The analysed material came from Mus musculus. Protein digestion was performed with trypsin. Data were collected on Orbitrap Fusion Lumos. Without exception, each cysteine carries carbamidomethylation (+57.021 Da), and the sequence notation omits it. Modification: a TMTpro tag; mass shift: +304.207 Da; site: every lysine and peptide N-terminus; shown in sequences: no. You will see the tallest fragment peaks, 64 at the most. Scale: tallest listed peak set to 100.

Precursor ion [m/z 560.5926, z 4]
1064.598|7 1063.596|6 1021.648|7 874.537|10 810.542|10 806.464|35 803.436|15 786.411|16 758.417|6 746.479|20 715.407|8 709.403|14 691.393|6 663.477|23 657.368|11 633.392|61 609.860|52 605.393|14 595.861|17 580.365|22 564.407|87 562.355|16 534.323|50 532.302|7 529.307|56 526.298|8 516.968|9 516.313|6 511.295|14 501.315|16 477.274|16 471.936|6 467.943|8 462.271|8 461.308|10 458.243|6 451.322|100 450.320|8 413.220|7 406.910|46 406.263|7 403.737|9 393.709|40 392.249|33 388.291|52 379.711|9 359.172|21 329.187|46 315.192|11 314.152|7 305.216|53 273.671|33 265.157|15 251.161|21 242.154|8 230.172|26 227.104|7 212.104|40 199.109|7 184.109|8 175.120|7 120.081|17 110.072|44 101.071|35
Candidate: SHQEKPNFVIK
Confidence: confident
Molecular formula: C84[13C]21H170N20[15N]6O26
Error: +4.8 ppm
Intensity explained: 61%
Bonds covered: 9 of 10
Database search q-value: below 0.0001
Organism: Mus musculus
Neutral mass: 2238.341 Da
Order not shown by the fragments: P6-N7
Fragment assignments: 101.07 (imm(Q)) | 110.07 (imm(H)) | 120.08 (imm(F)) | 184.11 (internal PN-CO) | 212.10 (internal PN) | 265.16 (b2^2) | 305.22 (cleaved tag) | 329.19 (b3^2) | 359.17 (internal PNF) | 392.25 (b1) | 393.71 (b4^2) | 406.91 (b5^3) | 451.32 (y1) | 458.24 (internal PNFV) | 477.27 (b7^3) | 501.32 (a2) | 511.30 (b2-H2O) | 526.30 (b8^3) | 529.31 (b2) | 562.36 (internal EK) | 564.41 (y2) | 609.86 (b5^2) | 657.37 (b3) | 663.48 (y3) | 715.41 (b7^2) | 758.42 (a4) | 786.41 (b4) | 810.54 (y4) | 1021.65 (y6)
Another precursor seems to contribute: TQVLQPEEK, 3+, precursor 560.67. Ions: 534.32 (b2) | 580.37 (y2) | 633.39 (b3) | 709.40 (y3) | 746.48 (b4) | 806.46 (y4) | 874.54 (b5)